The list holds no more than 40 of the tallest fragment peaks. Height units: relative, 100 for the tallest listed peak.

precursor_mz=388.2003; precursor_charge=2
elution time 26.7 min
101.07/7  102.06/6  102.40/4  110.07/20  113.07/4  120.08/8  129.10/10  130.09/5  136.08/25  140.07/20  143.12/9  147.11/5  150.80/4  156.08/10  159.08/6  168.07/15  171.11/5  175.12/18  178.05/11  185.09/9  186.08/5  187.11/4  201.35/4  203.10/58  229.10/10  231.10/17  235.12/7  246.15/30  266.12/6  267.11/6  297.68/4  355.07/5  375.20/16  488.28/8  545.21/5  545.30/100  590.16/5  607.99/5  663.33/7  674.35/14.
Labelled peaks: 102.06 -> Imm-E, 143.12 -> int. GI-CO, 171.11 -> int. GI, 175.12 -> y1, 203.10 -> a2, 231.10 -> b2, 246.15 -> y2, 375.20 -> y3, 488.28 -> y4, 545.30 -> y5, 674.35 -> y6
Candidate peptides:
* TEGIEAR 99%
Modified residues: none; Formula: C31H54N10O13; Monoisotopic mass: 774.3872 Da; Precursor mass error: -1.5 ppm; Intensity explained: 54%; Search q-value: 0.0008; Measured neutral mass: 774.386 Da

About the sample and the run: The digesting enzyme was trypsin. Instrument: Q Exactive; fragmentation: HCD.